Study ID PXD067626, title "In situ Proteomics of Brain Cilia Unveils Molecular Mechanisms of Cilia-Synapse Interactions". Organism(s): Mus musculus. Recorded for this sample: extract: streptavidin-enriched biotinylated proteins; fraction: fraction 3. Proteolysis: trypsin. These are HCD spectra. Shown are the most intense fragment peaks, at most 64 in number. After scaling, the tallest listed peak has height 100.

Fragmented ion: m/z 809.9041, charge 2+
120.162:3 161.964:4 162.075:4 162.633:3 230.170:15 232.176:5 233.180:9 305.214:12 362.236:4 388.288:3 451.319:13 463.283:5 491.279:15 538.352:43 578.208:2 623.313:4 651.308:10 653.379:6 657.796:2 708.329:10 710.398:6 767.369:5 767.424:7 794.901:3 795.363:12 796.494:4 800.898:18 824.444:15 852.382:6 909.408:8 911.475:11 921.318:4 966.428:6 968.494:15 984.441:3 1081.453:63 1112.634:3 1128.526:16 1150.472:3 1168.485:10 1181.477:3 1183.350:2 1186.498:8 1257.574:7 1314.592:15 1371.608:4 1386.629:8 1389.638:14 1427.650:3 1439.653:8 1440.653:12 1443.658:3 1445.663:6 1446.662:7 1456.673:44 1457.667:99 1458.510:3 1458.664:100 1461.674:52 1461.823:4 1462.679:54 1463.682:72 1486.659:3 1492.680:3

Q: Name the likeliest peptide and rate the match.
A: [TMTpro]-GEC[Carbamidomethyl]GSGGGDSK[TMTpro], 0.99

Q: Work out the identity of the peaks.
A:
305.214: tag ion
362.236: b_1
451.319: y_1
463.283: a_2
491.279: b_2
538.352: y_2
623.313: a_3
651.308: b_3
653.379: y_3
708.329: b_4
710.398: y_4
767.369: a_5
767.424: y_5
795.363: b_5
800.898: precursor-18^2
824.444: y_6
852.382: b_6
909.408: b_7
911.475: y_7
966.428: b_8
968.494: y_8
1081.453: b_9
1128.526: y_9
1150.472: b_10-18
1168.485: b_10
1257.574: y_10

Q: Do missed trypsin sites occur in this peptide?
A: No.